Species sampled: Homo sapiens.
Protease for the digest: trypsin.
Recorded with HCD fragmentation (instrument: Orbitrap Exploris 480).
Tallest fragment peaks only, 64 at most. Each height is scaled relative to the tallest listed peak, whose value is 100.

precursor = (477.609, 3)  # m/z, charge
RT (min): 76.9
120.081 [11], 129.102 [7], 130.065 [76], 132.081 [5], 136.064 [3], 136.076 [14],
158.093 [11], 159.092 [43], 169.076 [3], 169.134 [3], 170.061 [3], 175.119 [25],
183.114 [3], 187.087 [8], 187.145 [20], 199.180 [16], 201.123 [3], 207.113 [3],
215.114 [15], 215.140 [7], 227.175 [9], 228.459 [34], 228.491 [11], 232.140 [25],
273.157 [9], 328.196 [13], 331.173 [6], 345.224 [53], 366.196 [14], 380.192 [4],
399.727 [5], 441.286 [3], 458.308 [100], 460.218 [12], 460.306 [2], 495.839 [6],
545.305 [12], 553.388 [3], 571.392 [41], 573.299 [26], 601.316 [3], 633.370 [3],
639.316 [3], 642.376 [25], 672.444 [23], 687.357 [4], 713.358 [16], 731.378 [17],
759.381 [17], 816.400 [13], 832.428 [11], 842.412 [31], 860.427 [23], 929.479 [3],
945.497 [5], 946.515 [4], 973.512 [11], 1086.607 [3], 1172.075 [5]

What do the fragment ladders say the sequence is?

Neutral mass 1429.805 Da (precursor m/z 477.609, 3+).

y ladder, starting at 19.018 for water plus a proton, read from the C-terminus:
y1 175.119: +156.101 = R
y2 232.140: +57.021 = G
y3 345.224: +113.084 = L/I
y4 458.308: +113.084 = L/I
y5 571.392: +113.084 = L/I
y6 672.444: +101.052 = T
From the last y ion to the whole peptide (MH+): 758.37 = a stretch that the mass alone does not identify

Stepping through the b ions from the N-terminus, beginning from a proton (1.007):
b? 331.173: +330.166 = a stretch that the mass alone does not identify
b? 460.218: +129.045 = E
b? 573.299: +113.081 = L/I
b? 759.381: +186.082 = W
b? 860.427: +101.046 = T
b? 973.512: +113.085 = L/I
b? 1086.607: +113.095 = L/I
Gap from the last b ion to MH+ - H2O: 326.19 = a stretch that the mass alone does not identify

From these steps alone: {330.166}ELWTLLLGR. Leu and Ile weigh the same, so both are written L.

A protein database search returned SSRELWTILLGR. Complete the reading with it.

330.166 = SSR (calculated 330.165)
Total: 1429.804 Da calculated, 1429.805 Da from the precursor.

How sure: 99%
Interpreted peaks:
m/z 158.09: y1-NH3
m/z 159.09: imm. W
m/z 175.12: y1
m/z 187.15: internal TI-CO
m/z 199.18: internal IL-CO
m/z 215.11: y2-NH3
m/z 215.14: internal TI
m/z 227.18: internal IL
m/z 232.14: y2
m/z 328.20: y3-NH3
m/z 331.17: b3
m/z 345.22: y3
m/z 380.19: b6²⁺
m/z 441.29: y4-NH3
m/z 458.31: y4
m/z 460.22: b4
m/z 545.31: a5
m/z 571.39: y5
m/z 573.30: b5
m/z 672.44: y6
m/z 759.38: b6
m/z 832.43: a7
m/z 842.41: b7-H2O
m/z 860.43: b7
m/z 973.51: b8
m/z 1086.61: b9